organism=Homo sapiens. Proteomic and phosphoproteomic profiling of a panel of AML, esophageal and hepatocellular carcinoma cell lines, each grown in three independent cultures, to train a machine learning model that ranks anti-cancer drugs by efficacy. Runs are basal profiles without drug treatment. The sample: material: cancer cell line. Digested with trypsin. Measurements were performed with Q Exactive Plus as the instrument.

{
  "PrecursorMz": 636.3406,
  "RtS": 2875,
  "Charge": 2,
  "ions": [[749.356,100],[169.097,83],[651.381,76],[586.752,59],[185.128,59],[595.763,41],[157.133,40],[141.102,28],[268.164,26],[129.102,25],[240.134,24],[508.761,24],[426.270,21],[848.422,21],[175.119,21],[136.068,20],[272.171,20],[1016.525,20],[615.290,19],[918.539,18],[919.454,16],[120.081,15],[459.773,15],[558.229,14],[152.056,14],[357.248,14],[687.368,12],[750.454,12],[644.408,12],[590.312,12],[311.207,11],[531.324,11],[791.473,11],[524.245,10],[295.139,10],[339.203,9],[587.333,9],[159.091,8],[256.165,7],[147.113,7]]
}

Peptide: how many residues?
Peptide length = 12 residues.

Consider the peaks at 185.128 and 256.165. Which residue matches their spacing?
gap=71.037; residue=alanine (A); residue mass=71.037

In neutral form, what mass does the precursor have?
1270.667 Da; that is (m/z − 1.00728) times 2.

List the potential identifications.
  ALAPAVPQS[Phospho]PLK | high, 99%

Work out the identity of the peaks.
y1-H2O = 129.102; internal AP-CO = 141.102; y1 = 147.113; a2 = 157.133; internal AP = 169.097; b2 = 185.128; internal APA = 240.134; b3 = 256.165; internal PAV = 268.164; internal APAV = 339.203; y3 = 357.248; y4-H3PO4 = 426.270; y9-H3PO4++ = 459.773; y9++ = 508.761; y4 = 524.245; y6-H3PO4 = 651.381; y6 = 749.356; y7-H3PO4 = 750.454; y7 = 848.422; y9-H3PO4 = 918.539; y8 = 919.454; y9 = 1016.525

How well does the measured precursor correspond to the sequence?
The calculated m/z equals 636.3416; accordingly, the error equals -1.6 ppm.

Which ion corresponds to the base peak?
That's y6 at m/z 749.356, in other words the last 6 residues (PQSPLK), charge 1+.